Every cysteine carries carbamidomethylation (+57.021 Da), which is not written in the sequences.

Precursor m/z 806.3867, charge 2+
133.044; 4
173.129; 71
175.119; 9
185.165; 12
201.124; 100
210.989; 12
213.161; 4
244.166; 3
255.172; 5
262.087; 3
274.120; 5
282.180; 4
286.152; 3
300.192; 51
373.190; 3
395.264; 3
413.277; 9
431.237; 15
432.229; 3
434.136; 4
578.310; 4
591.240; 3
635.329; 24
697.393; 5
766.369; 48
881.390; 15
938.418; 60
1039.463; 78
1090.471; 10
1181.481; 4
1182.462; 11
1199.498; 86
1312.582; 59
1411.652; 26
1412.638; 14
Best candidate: TVVLCTGDMGFGAQR
Estimated probability: 99%
Modified residues: only the fixed ones; Molecular formula: C67H110N20O22S2; Precursor mass error: +2.7 ppm; Intensity explained: 93%; Backbone bonds with an ion: 11 of 14; Measured neutral mass: 1610.759 Da
Identified fragments:
y1 175.12
y4 431.24
y5 578.31
y6 635.33
y7 766.37
y8 881.39
y9 938.42
y10 1039.46
y11 1199.50
y12 1312.58
y13 1411.65
b2 201.12
b3 300.19
b4 413.28
y2-NH3 286.15
y11-H2O 1181.48
y11-NH3 1182.46
y11-H2O++ 591.24
b3-H2O 282.18
b4-H2O 395.26
a2 173.13
internal VL-CO 185.17
internal VL 213.16
internal CT 262.09
internal VLC 373.19
internal CTGD 434.14
Imm-C(cam) 133.04

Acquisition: The sample was taken from Brucella abortus. The sample: strain: 104-M; material: cells. The proteins underwent trypsin digestion. The instrument in this experiment was Q Exactive.